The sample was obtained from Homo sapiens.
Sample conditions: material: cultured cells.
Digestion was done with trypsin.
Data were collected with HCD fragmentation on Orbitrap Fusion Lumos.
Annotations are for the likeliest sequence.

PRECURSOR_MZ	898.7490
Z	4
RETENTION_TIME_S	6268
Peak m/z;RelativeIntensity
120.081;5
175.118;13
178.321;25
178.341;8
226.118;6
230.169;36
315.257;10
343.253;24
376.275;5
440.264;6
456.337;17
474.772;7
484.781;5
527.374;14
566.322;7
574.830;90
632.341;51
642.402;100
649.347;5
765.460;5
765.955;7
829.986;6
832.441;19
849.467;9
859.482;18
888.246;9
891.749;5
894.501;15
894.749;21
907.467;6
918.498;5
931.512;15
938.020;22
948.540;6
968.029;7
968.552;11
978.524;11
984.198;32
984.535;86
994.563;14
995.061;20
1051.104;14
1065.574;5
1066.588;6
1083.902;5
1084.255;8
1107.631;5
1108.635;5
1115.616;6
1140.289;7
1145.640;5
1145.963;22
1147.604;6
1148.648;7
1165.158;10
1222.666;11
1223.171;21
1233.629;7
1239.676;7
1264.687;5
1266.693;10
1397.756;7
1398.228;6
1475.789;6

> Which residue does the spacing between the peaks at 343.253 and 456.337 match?
The step is 113.084; leucine or isoleucine (L/I) has residue mass 113.084 and matches it.

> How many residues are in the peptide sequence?
29 residues in total.

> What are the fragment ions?
642.402 → b(4)
574.830 → y(10)++
984.535 → y(25)+++ 13C
632.341 → y(11)++
230.169 → intact tag
984.198 → y(25)+++
343.253 → b(1)
938.020 → b(14)++
894.749 → p-NH3++++ 13C
1223.171 → b(19)++ 13C
995.061 → b(15)++ 13C
832.441 → y(7)-NH3
859.482 → y(15)++
456.337 → b(2)
931.512 → y(8)-NH3
894.501 → p-NH3++++
527.374 → b(3)
1051.104 → b(16)++
994.563 → b(15)++
175.118 → y(1)
1222.666 → b(19)++
968.552 → b(8)
315.257 → a(1)
1165.158 → b(18)++
849.467 → y(7)
474.772 → y(8)++
1148.648 → y(10)
566.322 → y(10)-NH3++
829.986 → b(12)++
1475.789 → y(25)++
948.540 → y(8)
1115.616 → b(9)
1083.902 → y(28)+++
649.347 → y(5)
765.460 → b(11)++
120.081 → F immonium
1107.631 → b(17)++

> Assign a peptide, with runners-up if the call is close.
[TMT6plex]-LLADPTGAFGK[TMT6plex]ETDLLLDDSLVSIFGNRR, 99%

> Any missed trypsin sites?
2, on the C-terminal side of K11 and R28.

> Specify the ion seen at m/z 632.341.
m/z 632.341, ion y(11)++, the last 11 residues (DSLVSIFGNRR), charge 2+.

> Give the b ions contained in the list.
b1, b2, b3, b4, b8, b9, b11, b12, b14, b15, b16, b17, b18 and b19.

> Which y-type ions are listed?
y1, y5, y7, y8, y10, y11, y15, y25 and y28.